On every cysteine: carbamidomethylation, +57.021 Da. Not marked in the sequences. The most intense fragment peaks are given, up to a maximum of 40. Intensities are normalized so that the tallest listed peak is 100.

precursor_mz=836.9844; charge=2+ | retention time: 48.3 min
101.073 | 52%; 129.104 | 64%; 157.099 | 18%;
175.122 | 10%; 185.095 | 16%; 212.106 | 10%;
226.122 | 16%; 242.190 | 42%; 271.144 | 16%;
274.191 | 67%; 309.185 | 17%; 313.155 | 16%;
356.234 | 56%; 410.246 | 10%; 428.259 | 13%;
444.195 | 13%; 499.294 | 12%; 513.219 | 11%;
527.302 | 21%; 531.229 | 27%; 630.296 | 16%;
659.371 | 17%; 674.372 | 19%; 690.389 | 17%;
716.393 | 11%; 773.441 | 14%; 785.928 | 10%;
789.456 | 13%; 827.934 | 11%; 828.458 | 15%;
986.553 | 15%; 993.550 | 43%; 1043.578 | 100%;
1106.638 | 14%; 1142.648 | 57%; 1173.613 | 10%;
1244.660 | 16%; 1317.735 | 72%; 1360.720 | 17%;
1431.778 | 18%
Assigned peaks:
| m/z | ion |
|---|---|
| 175.122 | y1 +R |
| 274.191 | y2 +V |
| 690.389 | y6 |
| 789.456 | y7 +V |
| 993.550 | y9 +GF |
| 1106.638 | y10 +L |
| 1317.735 | y12 +PN |
| 659.371 | y12++ |
| 1431.778 | y13 +N |
| 716.393 | y13++ |
| 242.190 | b2 +LK |
| 356.234 | b3 +N |
Suggested sequence: LKNPNLGFVTVTDVR
Probability: 99%
Chemical formula: C75H125N21O22 | Calculated mass: 1671.9308 Da | Mass error: +14.0 ppm | Share of listed intensity explained: 38% | Backbone bonds with an ion: 8 of 14 | Protein match: Ribosome-binding factor A (rbfA, A0A1D2K5S2) | Neutral mass: 1671.954 Da

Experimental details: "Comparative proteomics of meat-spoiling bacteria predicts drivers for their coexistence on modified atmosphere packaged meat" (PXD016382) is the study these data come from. Experimental condition: material: bacterial cells; medium: meat simulation medium; time: exponential growth phase. Enzyme used for proteolysis: trypsin. The spectra come from Q Exactive HF-X, and fragmentation was by HCD.